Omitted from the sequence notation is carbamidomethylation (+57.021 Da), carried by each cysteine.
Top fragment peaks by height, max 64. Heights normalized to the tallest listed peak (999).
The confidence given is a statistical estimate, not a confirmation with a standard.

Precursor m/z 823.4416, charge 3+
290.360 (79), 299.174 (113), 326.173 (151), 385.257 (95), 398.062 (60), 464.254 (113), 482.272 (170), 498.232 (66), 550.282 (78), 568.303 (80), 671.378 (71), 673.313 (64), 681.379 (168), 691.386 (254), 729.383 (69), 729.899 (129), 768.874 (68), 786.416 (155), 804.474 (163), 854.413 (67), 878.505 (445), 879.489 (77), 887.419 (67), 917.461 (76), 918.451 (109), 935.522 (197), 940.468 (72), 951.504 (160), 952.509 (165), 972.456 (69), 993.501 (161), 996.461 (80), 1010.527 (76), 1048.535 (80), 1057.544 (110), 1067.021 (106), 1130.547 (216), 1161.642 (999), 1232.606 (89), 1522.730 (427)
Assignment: ELPDLILDTPEAPLM(ox)LGQFIAR (90%)
Modified residues: oxidation on M15 | Formula: C112H182N26O34S | Monoisotopic mass: 2467.3032 Da | Explained intensity: 40% | Source protein: Programmed cell death protein 4 (pdcd4a, F1QBM2) | Observed mass: 2467.303 Da | Order not fixed by the main ion series: E1-L5, L7-T9, P10-A12, P13-L14, G17-R22
Peak identities: 326.173: int. LPD, 550.282: b5-18, 568.303: b5, 681.379: b6, 691.386: y6, 729.899: y13^2, 804.474: y7, 951.504: y8, 952.509: y8+i, 1010.527: b9, 1161.642: y10

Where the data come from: Material from Danio rerio was analysed. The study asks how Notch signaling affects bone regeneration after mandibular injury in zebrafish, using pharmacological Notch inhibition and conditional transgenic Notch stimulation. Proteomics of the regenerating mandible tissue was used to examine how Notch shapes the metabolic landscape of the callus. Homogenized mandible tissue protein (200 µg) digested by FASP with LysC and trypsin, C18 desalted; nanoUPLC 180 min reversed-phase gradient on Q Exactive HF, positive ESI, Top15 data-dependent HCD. Sample details: material: regenerating mandible tissue. The protein sample was treated with trypsin for digestion. Instrument = Q Exactive HF. Multiply charged fragments may be listed at their singly charged m/z, since the data were charge-deconvoluted.